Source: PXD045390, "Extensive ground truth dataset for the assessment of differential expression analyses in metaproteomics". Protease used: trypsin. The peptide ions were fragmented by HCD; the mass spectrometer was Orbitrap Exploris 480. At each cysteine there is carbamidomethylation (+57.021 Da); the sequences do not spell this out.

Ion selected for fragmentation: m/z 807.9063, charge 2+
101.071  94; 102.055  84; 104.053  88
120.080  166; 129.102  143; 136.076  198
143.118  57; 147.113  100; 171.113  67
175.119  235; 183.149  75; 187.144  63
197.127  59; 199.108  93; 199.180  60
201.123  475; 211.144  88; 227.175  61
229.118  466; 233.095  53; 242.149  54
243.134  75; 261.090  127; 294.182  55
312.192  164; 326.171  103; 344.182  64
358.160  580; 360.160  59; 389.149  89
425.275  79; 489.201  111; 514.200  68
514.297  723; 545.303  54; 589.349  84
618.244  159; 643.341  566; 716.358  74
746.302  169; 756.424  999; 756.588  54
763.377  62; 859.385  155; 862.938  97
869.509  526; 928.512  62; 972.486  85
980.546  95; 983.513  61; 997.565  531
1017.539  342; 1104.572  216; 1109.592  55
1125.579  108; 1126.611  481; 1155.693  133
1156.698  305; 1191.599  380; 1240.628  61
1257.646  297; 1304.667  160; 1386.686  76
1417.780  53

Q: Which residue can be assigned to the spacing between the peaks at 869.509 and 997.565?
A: That is a gap of 128.056, so it matches glutamine (Q) (residue mass 128.059).

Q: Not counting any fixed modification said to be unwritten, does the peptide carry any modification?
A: None.

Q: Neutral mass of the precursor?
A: The calculation (m/z − 1.00728) × 2 returns 1613.798 Da.

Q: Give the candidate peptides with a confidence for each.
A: DLEMEQIIEPLER
Assignment confidence: high

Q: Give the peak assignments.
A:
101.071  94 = Q immonium; 102.055  84 = E immonium; 104.053  88 = M immonium
120.080  166 = unknown; 129.102  143 = unknown; 136.076  198 = unknown
143.118  57 = unknown; 147.113  100 = unknown; 171.113  67 = unknown
175.119  235 = y1; 183.149  75 = int. PL-CO; 187.144  63 = unknown
197.127  59 = unknown; 199.108  93 = unknown; 199.180  60 = int. II-CO
201.123  475 = a2; 211.144  88 = int. PL; 227.175  61 = int. II
229.118  466 = b2; 233.095  53 = int. EM-CO; 242.149  54 = int. QI
243.134  75 = int. LE; 261.090  127 = int. EM; 294.182  55 = unknown
312.192  164 = unknown; 326.171  103 = unknown; 344.182  64 = unknown
358.160  580 = b3; 360.160  59 = unknown; 389.149  89 = int. MEQ
425.275  79 = unknown; 489.201  111 = b4; 514.200  68 = unknown
514.297  723 = y4; 545.303  54 = unknown; 589.349  84 = unknown
618.244  159 = b5; 643.341  566 = y5; 716.358  74 = unknown
746.302  169 = b6; 756.424  999 = y6; 756.588  54 = unknown
763.377  62 = unknown; 859.385  155 = b7; 862.938  97 = unknown
869.509  526 = y7; 928.512  62 = unknown; 972.486  85 = unknown
980.546  95 = y8-NH3; 983.513  61 = unknown; 997.565  531 = y8
1017.539  342 = unknown; 1104.572  216 = unknown; 1109.592  55 = y9-NH3
1125.579  108 = unknown; 1126.611  481 = y9; 1155.693  133 = unknown
1156.698  305 = unknown; 1191.599  380 = unknown; 1240.628  61 = y10-NH3
1257.646  297 = y10; 1304.667  160 = unknown; 1386.686  76 = y11
1417.780  53 = unknown
Probable second peptide in the scan: TPLLSSPFLDEIAGR, 2+, precursor 808.44. Ions: 199.108 = b2, 312.192 = b3, 425.275 = b4, 545.303 = y5, 1017.539 = y9, 1104.572 = y10, 1191.599 = y11